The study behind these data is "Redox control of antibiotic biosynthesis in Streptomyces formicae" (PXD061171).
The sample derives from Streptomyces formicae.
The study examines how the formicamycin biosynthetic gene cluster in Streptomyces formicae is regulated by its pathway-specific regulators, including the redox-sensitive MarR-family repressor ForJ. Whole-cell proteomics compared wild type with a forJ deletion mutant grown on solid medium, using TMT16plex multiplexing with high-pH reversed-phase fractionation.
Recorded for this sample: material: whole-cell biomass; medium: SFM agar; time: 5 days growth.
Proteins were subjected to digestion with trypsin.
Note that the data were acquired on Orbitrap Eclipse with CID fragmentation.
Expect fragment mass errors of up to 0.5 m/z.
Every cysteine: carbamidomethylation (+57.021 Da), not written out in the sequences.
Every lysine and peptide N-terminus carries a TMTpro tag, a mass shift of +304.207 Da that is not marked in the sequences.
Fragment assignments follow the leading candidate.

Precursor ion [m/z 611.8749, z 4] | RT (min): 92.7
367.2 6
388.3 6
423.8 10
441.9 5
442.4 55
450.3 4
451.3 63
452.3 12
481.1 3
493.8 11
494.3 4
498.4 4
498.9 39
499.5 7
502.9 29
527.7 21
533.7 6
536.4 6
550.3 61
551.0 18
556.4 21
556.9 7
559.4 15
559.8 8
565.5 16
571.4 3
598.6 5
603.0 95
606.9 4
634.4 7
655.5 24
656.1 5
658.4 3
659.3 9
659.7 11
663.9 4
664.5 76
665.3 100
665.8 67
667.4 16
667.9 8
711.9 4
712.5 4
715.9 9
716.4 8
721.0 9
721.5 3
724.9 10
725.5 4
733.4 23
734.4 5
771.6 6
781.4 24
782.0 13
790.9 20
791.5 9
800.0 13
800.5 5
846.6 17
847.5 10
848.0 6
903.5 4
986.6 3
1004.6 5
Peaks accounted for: 451.3 (y1); 442.4 (y2^2); 498.9 (y3^2); 556.4 (y4^2); 664.5 (y6^2); 721.0 (y7^2); 771.6 (y8^2); 800.0 (y9^2); 634.4 (b3); 733.4 (b4); 846.6 (b5); 903.5 (b6); 1004.6 (b7); 502.9 (b7^2); 559.4 (b8^2); 667.4 (b10^2); 724.9 (b11^2); 781.4 (b12^2); 986.6 (b7-18); 493.8 (b7-18^2); 550.3 (b8-18^2); 715.9 (b11-18^2); 452.3 (y1+i); 734.4 (b4+i); 847.5 (b5+i)
Top hit: VTEVLGTLDTDLKK 99%
Elemental formula: C91[13C]21H193N19[15N]6O33; Theoretical neutral mass: 2443.4719 Da; Precursor mass error: -0.6 ppm; Matched intensity: 50%; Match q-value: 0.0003; From protein: Heparin binding hemagglutinin HbhA (KY5_3754c, A0A291QAW6); Protein positions: 79-92; Species: Streptomyces formicae; Order not fixed by the main ion series: V1-E3, D9-T10